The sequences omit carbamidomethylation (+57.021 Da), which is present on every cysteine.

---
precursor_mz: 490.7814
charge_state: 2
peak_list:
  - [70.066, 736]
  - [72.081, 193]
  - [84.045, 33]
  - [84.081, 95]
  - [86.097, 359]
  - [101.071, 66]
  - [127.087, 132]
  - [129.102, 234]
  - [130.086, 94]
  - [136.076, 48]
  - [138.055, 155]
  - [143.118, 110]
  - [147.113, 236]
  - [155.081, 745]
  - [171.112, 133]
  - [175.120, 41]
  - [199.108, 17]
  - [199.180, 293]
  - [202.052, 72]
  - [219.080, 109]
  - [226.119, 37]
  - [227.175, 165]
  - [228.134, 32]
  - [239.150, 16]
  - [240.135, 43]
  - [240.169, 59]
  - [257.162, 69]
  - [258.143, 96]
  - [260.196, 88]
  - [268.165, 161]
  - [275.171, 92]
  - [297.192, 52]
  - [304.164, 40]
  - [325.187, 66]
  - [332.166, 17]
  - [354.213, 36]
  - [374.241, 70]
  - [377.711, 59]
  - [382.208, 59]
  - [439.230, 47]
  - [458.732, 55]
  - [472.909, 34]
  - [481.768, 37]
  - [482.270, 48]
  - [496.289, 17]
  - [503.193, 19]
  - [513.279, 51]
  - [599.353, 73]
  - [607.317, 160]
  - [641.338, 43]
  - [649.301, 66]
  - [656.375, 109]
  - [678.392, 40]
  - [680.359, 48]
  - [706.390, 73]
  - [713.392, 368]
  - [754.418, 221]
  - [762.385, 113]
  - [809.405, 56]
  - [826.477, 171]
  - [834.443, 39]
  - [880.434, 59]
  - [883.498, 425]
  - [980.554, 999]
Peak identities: parent 980.554; b2 155.081; imm P 70.066; y9 883.498; y7 713.392; imm L/I 86.097; y1 147.113; y1-H2O 129.102; imm V 72.081; y8 826.477; b3 268.165; b7 607.317; int. GL 171.112; a2 127.087; int. GL-CO 143.118; y6 656.375; y2-NH3 258.143; imm K-NH3 84.081; y1-NH3 130.086; y2 275.171; y5 599.353; b8 706.390; y3 374.241; y2-H2O 257.162; b4 325.187; imm Q 101.071; b5 382.208; a3 240.169; a4 297.192; parent-NH3++ 482.270; a8 678.392; b9 834.443; parent-H2O++ 481.768; int. PQ 226.119; a5 354.213; imm Q-NH3 84.045; int. QV 228.134
Sequence: PGLGGPQVQK
Match confidence: 0.99
Molecular formula: C43H73N13O13
Monoisotopic mass: 979.5451 Da
Precursor error: +3.2 ppm
Bond coverage: 8 of 9
Precursor neutral mass: 979.548 Da
Stretches of unproven order: P6-Q7

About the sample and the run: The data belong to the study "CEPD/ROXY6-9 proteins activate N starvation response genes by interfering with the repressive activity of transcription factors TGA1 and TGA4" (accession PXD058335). Species of origin: Arabidopsis thaliana. Sample conditions: strain: Col-0; material: root; treatment: biotin 150 µM, 1 h; extract: streptavidin pull-down of biotinylated proteins. Protein cleavage by trypsin. Measured on Q Exactive HF. Charge deconvolution was applied to those fragments whose charge was readable.